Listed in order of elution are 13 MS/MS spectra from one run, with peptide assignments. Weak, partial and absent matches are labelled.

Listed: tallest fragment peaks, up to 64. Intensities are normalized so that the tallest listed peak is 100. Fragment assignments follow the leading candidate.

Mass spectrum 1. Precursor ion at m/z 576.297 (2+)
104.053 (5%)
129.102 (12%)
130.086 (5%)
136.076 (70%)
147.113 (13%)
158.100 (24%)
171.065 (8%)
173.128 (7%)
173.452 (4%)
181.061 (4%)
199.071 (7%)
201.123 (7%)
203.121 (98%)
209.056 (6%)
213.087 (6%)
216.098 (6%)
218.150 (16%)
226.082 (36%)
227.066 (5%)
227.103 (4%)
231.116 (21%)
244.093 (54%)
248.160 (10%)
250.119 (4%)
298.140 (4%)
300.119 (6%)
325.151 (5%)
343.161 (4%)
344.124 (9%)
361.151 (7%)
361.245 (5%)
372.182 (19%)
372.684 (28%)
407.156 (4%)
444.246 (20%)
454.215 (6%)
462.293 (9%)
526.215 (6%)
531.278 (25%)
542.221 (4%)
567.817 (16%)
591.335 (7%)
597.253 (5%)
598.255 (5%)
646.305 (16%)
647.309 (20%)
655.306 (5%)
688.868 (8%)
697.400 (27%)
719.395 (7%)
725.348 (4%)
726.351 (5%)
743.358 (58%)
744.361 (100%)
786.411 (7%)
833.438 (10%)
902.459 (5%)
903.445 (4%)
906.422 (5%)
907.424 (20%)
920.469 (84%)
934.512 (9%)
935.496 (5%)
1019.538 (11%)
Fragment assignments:
a2: 203.121
y8: 920.469
b2: 231.116
y1: 147.113
y1-H2O: 129.102
y9: 1019.538
y2: 248.160
y7: 833.438
y4: 462.293
y5: 591.335
y6: 719.395
y1-NH3: 130.086
imm(M): 104.053
y8-H2O: 902.459
y3: 361.245
y8-NH3: 903.445
Ranked matches: {"MVSNQETITK at M+1": "99%"}
Mods: none; Calculated monoisotopic mass: 1149.5700 Da; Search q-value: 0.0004

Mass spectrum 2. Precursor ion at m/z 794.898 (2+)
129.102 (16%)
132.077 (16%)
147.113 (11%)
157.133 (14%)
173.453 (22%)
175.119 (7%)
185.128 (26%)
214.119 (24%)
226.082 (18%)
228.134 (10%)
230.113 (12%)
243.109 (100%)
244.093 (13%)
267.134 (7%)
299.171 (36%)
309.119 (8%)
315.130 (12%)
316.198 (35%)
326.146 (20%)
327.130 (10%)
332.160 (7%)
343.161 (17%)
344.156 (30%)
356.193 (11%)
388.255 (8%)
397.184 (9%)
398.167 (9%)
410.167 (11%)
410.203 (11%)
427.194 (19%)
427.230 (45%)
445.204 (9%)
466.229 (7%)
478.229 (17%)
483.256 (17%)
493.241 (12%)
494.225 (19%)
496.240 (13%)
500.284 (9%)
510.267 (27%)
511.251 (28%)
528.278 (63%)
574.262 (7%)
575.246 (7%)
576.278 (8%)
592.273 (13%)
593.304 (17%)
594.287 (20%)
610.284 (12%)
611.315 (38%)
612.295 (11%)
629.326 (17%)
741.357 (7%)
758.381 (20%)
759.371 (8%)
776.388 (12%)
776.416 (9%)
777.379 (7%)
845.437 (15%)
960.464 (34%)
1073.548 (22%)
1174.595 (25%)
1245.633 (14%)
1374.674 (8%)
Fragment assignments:
y9: 960.464
y11: 1174.595
b2: 214.119
y10: 1073.548
b3: 343.161
y1-H2O: 129.102
y8: 845.437
y12: 1245.633
internal NEA: 315.130
y1: 147.113
y4: 388.255
y13: 1374.674
Ranked matches: {"VNEATLDAQEEAGIK at M+1": "99%"}
Mods: none; Calculated monoisotopic mass: 1586.7788 Da; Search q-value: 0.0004

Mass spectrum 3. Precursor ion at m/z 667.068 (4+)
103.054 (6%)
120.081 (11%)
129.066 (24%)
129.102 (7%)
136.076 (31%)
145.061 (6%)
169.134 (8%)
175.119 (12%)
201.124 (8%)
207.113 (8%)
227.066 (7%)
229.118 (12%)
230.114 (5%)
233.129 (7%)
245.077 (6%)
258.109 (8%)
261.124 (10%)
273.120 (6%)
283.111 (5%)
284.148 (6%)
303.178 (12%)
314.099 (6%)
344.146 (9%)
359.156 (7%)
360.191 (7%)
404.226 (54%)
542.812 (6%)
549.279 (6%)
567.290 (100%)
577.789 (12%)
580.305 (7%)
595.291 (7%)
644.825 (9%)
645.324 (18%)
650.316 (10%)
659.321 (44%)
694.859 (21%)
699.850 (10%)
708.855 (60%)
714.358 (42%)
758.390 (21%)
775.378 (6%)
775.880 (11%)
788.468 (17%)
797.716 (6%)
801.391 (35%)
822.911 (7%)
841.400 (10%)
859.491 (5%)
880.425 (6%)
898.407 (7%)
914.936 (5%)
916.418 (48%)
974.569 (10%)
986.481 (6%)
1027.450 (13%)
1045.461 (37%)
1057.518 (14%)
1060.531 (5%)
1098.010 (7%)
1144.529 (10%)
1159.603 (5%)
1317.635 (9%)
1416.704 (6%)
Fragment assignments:
y13++ isotope: 775.880
y6++: 360.191
y1-H2O: 129.102
b2: 145.061
y13++: 775.378
b3: 273.120
b17++: 914.936
Ranked matches: {"SGQPVNDANVMMMLSRPDSNKENK at M+3": "25%", "something unlisted": "75%"}

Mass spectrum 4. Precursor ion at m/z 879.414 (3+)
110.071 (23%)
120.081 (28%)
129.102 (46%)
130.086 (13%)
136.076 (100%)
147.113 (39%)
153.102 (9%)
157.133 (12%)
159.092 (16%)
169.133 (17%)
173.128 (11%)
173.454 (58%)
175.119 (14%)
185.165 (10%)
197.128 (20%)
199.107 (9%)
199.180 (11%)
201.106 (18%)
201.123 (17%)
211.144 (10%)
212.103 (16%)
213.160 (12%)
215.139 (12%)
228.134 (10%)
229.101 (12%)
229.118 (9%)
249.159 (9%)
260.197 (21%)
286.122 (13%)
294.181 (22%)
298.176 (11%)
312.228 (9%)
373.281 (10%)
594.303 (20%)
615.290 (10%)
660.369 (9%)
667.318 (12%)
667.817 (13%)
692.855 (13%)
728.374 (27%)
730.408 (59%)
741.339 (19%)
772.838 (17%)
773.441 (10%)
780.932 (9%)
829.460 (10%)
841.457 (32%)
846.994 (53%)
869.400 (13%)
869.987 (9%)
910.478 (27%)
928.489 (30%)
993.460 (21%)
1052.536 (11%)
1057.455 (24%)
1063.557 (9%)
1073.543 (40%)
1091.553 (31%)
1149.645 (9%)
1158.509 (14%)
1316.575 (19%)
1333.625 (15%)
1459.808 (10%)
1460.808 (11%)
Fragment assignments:
imm(Y): 136.076
y1-H2O: 129.102
b10-H2O: 1073.543
y1: 147.113
b8: 841.457
b10: 1091.553
b9: 928.489
imm(F): 120.081
b9-H2O: 910.478
b7: 728.374
y9: 1057.455
imm(H): 110.071
y2: 294.181
y9-CH4SO: 993.460
y5: 594.303
y12: 1316.575
y6: 741.339
internal PM-CO: 201.106
internal IS: 201.123
y14++: 772.838
imm(W): 159.092
y10: 1158.509
y1-NH3: 130.086
internal PMG: 286.122
y7: 869.400
internal PM: 229.101
internal IS-CO: 173.128
b6: 615.290
a10: 1063.557
Ranked matches: {"VYSAHGLISYPMGTTGMQM[+15.9949]GGWFK at M+1": "98%"}
Mods: oxidation on M19; Calculated monoisotopic mass: 2634.2069 Da; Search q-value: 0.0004

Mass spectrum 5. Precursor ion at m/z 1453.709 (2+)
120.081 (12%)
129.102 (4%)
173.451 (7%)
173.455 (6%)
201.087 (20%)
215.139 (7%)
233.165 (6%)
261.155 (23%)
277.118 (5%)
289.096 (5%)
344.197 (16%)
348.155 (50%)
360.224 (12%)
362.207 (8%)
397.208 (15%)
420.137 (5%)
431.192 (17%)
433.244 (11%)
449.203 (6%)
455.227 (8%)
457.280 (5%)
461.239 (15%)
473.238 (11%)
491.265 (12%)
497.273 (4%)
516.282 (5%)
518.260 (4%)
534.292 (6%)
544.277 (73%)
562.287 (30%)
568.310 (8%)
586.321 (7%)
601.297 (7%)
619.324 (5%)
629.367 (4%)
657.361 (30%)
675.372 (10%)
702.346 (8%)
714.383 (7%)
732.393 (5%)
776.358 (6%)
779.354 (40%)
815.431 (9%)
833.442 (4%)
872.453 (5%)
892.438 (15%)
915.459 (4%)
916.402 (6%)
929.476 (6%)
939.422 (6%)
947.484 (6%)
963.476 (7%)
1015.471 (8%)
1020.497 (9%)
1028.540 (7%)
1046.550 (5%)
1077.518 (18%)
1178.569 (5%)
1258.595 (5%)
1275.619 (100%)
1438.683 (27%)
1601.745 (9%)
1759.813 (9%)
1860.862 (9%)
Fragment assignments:
y12: 1275.619
b5-H2O: 544.277
b3: 348.155
y6: 779.354
b6-H2O: 657.361
b5: 562.287
y13: 1438.683
y2: 261.155
b2: 201.087
y10: 1077.518
internal FIT-H2O: 344.197
y7: 892.438
b4: 461.239
y4: 491.265
imm(F): 120.081
y3: 360.224
a4: 433.244
b6: 675.372
b8-H2O: 815.431
y17: 1860.862
y16: 1759.813
y9: 1020.497
y14: 1601.745
internal FIT: 362.207
b11-H2O: 1028.540
y8: 963.476
b7-H2O: 714.383
internal IT: 215.139
b10: 947.484
a5: 534.292
b10-H2O: 929.476
internal C[+57.0215]QM: 420.137
b7: 732.393
b11: 1046.550
y5: 619.324
internal C[+57.0215]Q: 289.096
y11: 1178.569
internal EF: 277.118
b9-H2O: 872.453
y12-NH3: 1258.595
b8: 833.442
internal PTGGAI: 497.273
y1-H2O: 129.102
Ranked matches: {"AEFITIGTGGVTGTYYPTGGAIC[+57.0215]QMVNK": "99%"}
Mods: carbamidomethylation on C23; Calculated monoisotopic mass: 2905.3990 Da; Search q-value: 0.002; Specificity: one end was not made by the enzyme

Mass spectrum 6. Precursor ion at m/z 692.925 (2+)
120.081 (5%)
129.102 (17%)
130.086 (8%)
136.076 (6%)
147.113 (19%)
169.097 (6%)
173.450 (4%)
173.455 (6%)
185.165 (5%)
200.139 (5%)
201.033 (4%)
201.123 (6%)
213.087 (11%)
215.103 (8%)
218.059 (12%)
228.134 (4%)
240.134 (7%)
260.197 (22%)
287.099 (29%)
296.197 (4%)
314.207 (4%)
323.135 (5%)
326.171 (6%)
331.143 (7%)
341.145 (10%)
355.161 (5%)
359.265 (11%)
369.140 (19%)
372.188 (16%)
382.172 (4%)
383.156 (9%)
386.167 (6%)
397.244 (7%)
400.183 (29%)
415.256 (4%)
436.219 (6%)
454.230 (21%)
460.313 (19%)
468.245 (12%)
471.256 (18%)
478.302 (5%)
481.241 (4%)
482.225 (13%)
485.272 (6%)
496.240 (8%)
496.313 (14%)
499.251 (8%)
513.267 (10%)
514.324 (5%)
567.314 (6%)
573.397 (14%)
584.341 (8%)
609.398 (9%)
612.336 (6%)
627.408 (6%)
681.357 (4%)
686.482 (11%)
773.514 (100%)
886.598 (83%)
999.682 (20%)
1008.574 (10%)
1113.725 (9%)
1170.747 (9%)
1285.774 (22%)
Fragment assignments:
y7: 773.514
y8: 886.598
internal N[+0.9840]GNL: 400.183
internal N[+0.9840]GN: 287.099
y12: 1285.774
y2: 260.197
y9: 999.682
y4: 460.313
y1: 147.113
b4-NH3: 369.140
a5: 471.256
y1-H2O: 129.102
y5: 573.397
b5-NH3: 482.225
y6: 686.482
y3: 359.265
b10-H2O: 1008.574
y10: 1113.725
y11: 1170.747
b5: 499.251
y1-NH3: 130.086
b2: 215.103
a6: 584.341
b4: 386.167
b6: 612.336
internal IS: 201.123
internal NL-CO: 200.139
internal LIS-H2O: 296.197
internal SLLT: 415.256
b7-H2O: 681.357
internal LIS: 314.207
b5-H2O: 481.241
internal NL: 228.134
Ranked matches: {"VN[+0.9840]GNLISLLTVLK": "99%"}
Mods: deamidation on N2; Calculated monoisotopic mass: 1383.8337 Da; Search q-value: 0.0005

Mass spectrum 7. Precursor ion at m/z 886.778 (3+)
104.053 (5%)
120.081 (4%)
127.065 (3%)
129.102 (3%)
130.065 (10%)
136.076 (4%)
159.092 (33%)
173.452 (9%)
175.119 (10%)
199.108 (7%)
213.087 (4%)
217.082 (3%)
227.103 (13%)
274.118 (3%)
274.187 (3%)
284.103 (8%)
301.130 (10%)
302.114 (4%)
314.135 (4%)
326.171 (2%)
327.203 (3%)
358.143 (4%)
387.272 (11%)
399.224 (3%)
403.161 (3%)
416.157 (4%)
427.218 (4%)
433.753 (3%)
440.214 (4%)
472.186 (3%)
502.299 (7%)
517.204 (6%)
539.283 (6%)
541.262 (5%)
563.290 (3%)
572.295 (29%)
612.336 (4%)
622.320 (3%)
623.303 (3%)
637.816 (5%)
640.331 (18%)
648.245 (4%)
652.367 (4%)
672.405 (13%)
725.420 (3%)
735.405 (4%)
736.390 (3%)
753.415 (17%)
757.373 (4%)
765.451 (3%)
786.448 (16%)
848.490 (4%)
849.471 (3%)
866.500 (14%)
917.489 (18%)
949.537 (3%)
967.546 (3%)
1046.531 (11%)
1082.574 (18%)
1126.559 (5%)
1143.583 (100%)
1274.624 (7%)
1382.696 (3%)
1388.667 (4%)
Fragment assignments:
y10: 1143.583
imm(W): 159.092
y10++: 572.295
b10: 1082.574
b6: 640.331
y8: 917.489
b7: 753.415
y7: 786.448
b8: 866.500
internal PE: 227.103
y6: 672.405
y3: 387.272
y9: 1046.531
internal WN: 301.130
y1: 175.119
y11: 1274.624
y4: 502.299
b2: 199.108
internal TDWN: 517.204
internal PDINV: 539.283
b5: 541.262
imm(M): 104.053
y11++: 637.816
y10-NH3: 1126.559
b4: 427.218
internal PD: 213.087
internal PDINVL: 652.367
internal MPE: 358.143
b3: 314.135
b7-H2O: 735.405
internal PDIN: 440.214
internal DW: 302.114
a6: 612.336
internal DWN: 416.157
b8-H2O: 848.490
y12: 1388.667
b8-NH3: 849.471
internal NMPE: 472.186
internal TDW: 403.161
b9: 967.546
b6-H2O: 622.320
internal INV: 327.203
internal TD: 217.082
y2: 274.187
y10-H2O++: 563.290
b9-H2O: 949.537
a7: 725.420
internal DW-CO: 274.118
b12: 1382.696
a4: 399.224
b7-NH3: 736.390
b6-NH3: 623.303
internal PDI: 326.171
Ranked matches: {"TPDINVLITDWNMPEMNGLDLVR at M+2": "99%"}
Mods: none; Calculated monoisotopic mass: 2655.3037 Da; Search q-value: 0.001

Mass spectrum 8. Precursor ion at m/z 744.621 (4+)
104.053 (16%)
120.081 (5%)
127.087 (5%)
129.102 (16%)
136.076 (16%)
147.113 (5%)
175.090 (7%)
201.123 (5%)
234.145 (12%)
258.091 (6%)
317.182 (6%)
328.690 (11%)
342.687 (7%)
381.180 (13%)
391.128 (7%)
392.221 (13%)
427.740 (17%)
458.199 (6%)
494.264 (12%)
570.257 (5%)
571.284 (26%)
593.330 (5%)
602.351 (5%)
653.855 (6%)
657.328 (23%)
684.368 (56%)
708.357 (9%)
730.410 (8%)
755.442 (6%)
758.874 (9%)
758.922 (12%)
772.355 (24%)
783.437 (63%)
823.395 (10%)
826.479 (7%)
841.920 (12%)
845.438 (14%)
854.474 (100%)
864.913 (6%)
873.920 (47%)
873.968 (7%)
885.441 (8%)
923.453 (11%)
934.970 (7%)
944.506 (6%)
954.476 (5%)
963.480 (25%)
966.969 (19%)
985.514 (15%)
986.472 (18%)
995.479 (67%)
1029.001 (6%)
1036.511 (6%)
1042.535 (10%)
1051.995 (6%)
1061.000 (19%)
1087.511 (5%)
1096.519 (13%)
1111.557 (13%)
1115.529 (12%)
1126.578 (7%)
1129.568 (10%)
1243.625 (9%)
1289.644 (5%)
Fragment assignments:
b8: 854.474
y17++: 995.479
b7: 783.437
b6: 684.368
y14++: 873.920
b5: 571.284
y17-CH4SO++: 963.480
y6: 772.355
y5: 657.328
y18++: 1061.000
y16++: 966.969
b8++: 427.740
y1-H2O: 129.102
imm(M): 104.053
imm(Y): 136.076
b9: 985.514
b11-H2O: 1111.557
y19++: 1096.519
b7++: 392.221
y3: 381.180
y4: 494.264
y14-CH4SO++: 841.920
y9: 1115.529
y2: 234.145
y15++: 923.453
y13++: 823.395
b10: 1042.535
b11: 1129.568
y12++: 758.874
y6-CH4SO: 708.357
y10: 1243.625
y7: 885.441
a8: 826.479
b6++: 342.687
y16-CH4SO++: 934.970
internal TEC[+57.0215]: 391.128
b19-H2O++: 1036.511
y18-CH4SO++: 1029.001
b4: 458.199
a7: 755.442
y3-CH4SO: 317.182
y18-H2O++: 1051.995
y14-H2O++: 864.913
y5-CH4SO: 593.330
y1: 147.113
internal VT: 201.123
y19-H2O++: 1087.511
Ranked matches: {"DADRIIVAMGSVTEC[+57.0215]LKETIDYLM[+15.9949]SK at M+1": "99%"}
Mods: carbamidomethylation on C15 and oxidation on M24; Calculated monoisotopic mass: 2973.4497 Da; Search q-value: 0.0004

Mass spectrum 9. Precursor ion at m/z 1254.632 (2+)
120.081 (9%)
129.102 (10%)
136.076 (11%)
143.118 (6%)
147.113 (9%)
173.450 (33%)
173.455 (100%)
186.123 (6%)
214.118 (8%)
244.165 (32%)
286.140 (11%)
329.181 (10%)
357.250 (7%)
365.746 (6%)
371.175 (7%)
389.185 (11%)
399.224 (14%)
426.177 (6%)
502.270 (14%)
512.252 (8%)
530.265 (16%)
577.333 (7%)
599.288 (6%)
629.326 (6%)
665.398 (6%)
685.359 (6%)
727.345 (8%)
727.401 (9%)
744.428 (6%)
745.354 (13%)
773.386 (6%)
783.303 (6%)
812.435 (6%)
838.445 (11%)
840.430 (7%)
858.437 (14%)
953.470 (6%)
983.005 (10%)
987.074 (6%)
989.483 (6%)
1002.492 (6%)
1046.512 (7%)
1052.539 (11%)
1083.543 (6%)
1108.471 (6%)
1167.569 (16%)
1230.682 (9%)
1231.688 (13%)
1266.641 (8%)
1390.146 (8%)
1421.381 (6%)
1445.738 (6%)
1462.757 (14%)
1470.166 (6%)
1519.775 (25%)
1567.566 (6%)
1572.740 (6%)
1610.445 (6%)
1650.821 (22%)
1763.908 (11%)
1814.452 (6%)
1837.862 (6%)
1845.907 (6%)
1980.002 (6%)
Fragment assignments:
y2: 244.165
y14: 1519.775
y15: 1650.821
y10: 1167.569
b5: 530.265
b8: 858.437
internal N[+0.9840]GLI: 399.224
y13: 1462.757
a5: 502.270
b7: 745.354
internal N[+0.9840]GL: 286.140
y9: 1052.539
y16: 1763.908
imm(Y): 136.076
y7: 838.445
y1-H2O: 129.102
internal ISQ: 329.181
imm(F): 120.081
y1: 147.113
b5-H2O: 512.252
b7-H2O: 727.345
y11: 1266.641
y5: 577.333
y3: 357.250
b8-H2O: 840.430
y8: 953.470
b6-H2O: 599.288
b9: 989.483
y13-NH3: 1445.738
Ranked matches: {"MN[+0.9840]GLISQIMGPVVDVDFNGYLPK": "99%"}
Mods: deamidation on N2; Calculated monoisotopic mass: 2507.2440 Da

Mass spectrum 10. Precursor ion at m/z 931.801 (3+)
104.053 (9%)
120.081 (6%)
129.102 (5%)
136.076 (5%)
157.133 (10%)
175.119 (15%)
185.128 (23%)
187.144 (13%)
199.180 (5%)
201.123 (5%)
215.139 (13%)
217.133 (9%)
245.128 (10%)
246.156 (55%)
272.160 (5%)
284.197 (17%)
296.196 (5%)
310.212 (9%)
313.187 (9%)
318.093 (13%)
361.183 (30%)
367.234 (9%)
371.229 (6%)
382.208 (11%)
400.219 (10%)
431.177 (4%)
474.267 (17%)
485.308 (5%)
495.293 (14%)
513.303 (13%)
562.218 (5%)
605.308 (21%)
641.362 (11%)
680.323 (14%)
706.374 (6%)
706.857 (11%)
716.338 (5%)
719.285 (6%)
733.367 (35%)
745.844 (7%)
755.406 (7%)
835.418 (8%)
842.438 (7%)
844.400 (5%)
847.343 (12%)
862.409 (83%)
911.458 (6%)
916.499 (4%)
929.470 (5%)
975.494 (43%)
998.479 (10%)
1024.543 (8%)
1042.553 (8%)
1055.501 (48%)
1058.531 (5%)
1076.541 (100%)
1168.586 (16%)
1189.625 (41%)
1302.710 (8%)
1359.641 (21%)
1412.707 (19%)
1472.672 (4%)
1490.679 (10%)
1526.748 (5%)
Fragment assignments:
y9: 1076.541
y7: 862.409
y2: 246.156
y8: 975.494
y10: 1189.625
y6: 733.367
y3: 361.183
b2: 185.128
b13: 1359.641
y5: 605.308
y4: 474.267
y1: 175.119
b5-H2O: 495.293
internal IT-CO: 187.144
internal SDD: 318.093
internal IT: 215.139
b5: 513.303
b4-H2O: 382.208
b6: 641.362
b14: 1490.679
b4: 400.219
a2: 157.133
imm(M): 104.053
b3: 313.187
y11: 1302.710
b10: 1042.553
b10-H2O: 1024.543
b7: 755.406
b8: 842.438
b9-H2O: 911.458
b9: 929.470
internal SI: 201.123
a5: 485.308
y9-H2O: 1058.531
y7-H2O: 844.400
y6-NH3: 716.338
b14-H2O: 1472.672
internal LSDD: 431.177
Ranked matches: {"IAQSIQNSSLSDDMLITIEQMIDAR at M+1": "99%"}
Mods: none; Calculated monoisotopic mass: 2791.3732 Da; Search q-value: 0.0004

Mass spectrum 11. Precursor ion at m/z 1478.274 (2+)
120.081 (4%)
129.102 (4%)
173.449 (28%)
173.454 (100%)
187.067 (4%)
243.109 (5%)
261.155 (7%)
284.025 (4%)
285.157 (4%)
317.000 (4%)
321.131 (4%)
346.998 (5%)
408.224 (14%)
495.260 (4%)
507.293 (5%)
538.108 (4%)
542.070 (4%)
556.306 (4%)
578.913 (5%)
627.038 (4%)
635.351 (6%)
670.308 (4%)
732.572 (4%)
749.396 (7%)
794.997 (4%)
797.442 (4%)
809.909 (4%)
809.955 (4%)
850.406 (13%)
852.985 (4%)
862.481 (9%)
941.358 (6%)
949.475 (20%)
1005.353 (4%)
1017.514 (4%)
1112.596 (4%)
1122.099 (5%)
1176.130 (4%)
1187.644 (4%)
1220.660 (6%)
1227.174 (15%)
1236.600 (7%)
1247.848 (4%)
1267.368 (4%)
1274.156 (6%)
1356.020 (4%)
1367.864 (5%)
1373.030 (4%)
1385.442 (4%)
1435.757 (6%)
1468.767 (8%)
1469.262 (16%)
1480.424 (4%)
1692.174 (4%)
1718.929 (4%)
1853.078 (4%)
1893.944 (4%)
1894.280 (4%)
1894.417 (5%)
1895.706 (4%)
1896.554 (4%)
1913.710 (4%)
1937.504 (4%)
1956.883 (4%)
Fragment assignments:
b9: 949.475
parent-NH3++: 1469.262
y3: 408.224
b8: 850.406
y7: 862.481
parent-H2O++: 1468.767
b11: 1236.600
y2: 261.155
y6: 749.396
y5: 635.351
y11: 1220.660
y13: 1435.757
b24++: 1274.156
y4: 507.293
y1-H2O: 129.102
y20-H2O++: 1112.596
imm(F): 120.081
Ranked matches: {"NSEATPLHVTWGLITNSASILNQVFNK at M+1": "85%", "something unlisted": "15%"}
Mods: none; Calculated monoisotopic mass: 2953.5298 Da; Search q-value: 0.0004

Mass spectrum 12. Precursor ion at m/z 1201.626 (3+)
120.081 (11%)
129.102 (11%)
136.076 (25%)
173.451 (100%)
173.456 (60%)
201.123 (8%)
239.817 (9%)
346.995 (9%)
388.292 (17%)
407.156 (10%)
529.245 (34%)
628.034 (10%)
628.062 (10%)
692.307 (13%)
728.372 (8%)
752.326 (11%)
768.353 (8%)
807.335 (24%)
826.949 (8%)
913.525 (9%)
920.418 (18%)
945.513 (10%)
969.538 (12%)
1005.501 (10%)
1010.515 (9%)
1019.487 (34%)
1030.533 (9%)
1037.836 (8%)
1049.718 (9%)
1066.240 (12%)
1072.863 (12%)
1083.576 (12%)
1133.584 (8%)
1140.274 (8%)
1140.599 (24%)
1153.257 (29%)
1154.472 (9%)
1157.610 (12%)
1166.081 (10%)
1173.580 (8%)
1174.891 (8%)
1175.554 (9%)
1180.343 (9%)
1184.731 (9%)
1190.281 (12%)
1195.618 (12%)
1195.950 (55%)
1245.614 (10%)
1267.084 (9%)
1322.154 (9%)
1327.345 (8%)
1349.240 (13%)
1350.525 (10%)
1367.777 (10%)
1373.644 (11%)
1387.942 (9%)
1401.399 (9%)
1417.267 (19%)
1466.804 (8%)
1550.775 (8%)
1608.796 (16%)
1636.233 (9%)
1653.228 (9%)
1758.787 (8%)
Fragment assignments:
parent-NH3+++: 1195.950
imm(Y): 136.076
y24++: 1417.267
y3: 388.292
parent-H2O+++: 1195.618
y16-NH3++: 969.538
y1-H2O: 129.102
imm(F): 120.081
b7-H2O: 752.326
b4: 407.156
y10: 1184.731
y15++: 913.525
b27++: 1550.775
y25++: 1466.804
Ranked matches: {"DAYGYTVHEVESLIAENKFN[+0.9840]HVLENLIDKLK": "25%", "DAYGYTVHEVESLIAEN[+0.9840]KFNHVLENLIDKLK": "25%", "something unlisted": "50%"}
The site of the modification is ambiguous.

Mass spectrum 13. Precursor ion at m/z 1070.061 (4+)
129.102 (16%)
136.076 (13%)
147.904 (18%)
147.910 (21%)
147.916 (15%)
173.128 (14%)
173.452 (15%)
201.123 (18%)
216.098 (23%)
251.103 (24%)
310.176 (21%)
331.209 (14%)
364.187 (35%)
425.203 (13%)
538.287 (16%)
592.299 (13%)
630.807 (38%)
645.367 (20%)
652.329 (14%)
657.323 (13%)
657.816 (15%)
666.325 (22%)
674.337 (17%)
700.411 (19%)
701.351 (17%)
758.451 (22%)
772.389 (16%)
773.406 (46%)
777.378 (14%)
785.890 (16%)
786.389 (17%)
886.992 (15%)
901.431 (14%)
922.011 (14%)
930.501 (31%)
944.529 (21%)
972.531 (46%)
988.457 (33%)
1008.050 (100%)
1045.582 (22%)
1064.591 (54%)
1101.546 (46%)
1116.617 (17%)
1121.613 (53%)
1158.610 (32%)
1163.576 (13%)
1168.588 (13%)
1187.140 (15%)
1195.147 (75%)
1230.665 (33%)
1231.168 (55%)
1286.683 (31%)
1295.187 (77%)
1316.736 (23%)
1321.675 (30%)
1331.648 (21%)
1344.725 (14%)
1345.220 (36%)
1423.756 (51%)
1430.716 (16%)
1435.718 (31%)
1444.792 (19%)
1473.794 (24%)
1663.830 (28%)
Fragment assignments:
y18++: 1008.050
y23++: 1295.187
y21++: 1195.147
y22++ isotope: 1231.168
y19++: 1064.591
y20++: 1121.613
y26++: 1423.756
y17++: 972.531
b7: 773.406
b12++: 630.807
y24++ isotope: 1345.220
y22++: 1230.665
y23-NH3++: 1286.683
y25+++: 930.501
y11: 1316.736
internal TN: 216.098
b13++: 666.325
y6: 758.451
y8: 1045.582
y7: 944.529
b13: 1331.648
y5: 645.367
y12: 1444.792
b2: 201.123
y9: 1116.617
b6: 674.337
b16-H2O++ isotope: 786.389
y1-H2O: 129.102
b16-H2O++: 785.890
b14: 1430.716
b13-NH3++: 657.816
y24++: 1344.725
y16++: 922.011
a2: 173.128
b13-H2O++: 657.323
Ranked matches: {"LSSKEEVTNTNGAVGTVEAFNLATADVIQSLATWINEVRK at M+1": "99%"}
Mods: none; Calculated monoisotopic mass: 4275.2023 Da; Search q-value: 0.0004

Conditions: The study's record names Sulfurospirillum multivorans and Sulfurospirillum cavolei NBRC 109482. Cells lysed by bead mill; crude extract run briefly into SDS gel, band excised, reduced, alkylated, trypsin digested, ZipTip desalted; nano-LC C18 90 min gradient, Orbitrap Fusion DDA with HCD. Proteins were digested with trypsin. Acquired on Orbitrap Fusion with HCD.